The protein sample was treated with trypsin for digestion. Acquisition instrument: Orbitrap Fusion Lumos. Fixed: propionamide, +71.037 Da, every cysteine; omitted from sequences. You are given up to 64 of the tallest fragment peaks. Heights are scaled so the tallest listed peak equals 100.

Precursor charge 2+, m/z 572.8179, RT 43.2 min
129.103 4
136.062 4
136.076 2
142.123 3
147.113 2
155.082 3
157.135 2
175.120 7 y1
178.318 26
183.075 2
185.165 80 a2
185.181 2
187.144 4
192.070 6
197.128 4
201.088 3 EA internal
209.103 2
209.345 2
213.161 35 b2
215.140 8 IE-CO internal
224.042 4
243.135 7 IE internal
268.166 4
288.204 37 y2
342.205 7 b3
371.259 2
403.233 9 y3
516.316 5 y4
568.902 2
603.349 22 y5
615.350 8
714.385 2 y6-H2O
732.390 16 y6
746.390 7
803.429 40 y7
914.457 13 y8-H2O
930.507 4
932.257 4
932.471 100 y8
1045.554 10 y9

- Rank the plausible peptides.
  VIEAESLDLR
How sure: 99%

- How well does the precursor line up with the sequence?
  Theoretical m/z 572.8141; mass error +6.7 ppm.

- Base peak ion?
  The ion y8 accounts for m/z 932.471: the last 8 residues (EAESLDLR), charge 1+.

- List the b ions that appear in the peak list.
  b2 and b3.